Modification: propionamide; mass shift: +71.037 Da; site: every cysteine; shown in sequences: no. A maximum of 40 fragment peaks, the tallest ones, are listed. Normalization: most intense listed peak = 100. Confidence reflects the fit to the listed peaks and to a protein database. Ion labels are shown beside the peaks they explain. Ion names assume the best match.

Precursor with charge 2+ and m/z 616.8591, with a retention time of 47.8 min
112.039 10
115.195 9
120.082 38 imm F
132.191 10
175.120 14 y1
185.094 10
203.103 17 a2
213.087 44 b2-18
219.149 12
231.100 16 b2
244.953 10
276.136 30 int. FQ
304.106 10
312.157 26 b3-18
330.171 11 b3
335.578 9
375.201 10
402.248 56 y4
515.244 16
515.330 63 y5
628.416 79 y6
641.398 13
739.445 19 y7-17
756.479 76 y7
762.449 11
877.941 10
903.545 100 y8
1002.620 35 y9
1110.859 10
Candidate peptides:
  ETVFQLIGGLR (confidence 99%)
Modifications: none
Formula: C56H93N15O16
Calculated monoisotopic mass: 1231.6925 Da
Bonds covered: 7 of 10
Protein match: Inosine-5'-monophosphate dehydrogenase (guaB, A0A1M6CIL3)
Location: 428-438
Precursor neutral mass: 1231.704 Da
Stretches of unproven order: E1-T2, G8-L10

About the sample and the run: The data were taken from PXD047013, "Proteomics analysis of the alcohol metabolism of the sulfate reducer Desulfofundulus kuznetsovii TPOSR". The specimen is from Desulfofundulus sp. TPOSR. Sample conditions: strain: TPOSR (DSM 110707); genome: GCF_011393055.1; material: cells; treatment: lactate (20 mM) as electron donor; time: mid-exponential phase. The digest was prepared with trypsin. Mass spectrometer: Orbitrap Exploris 480. Fragmentation method: HCD.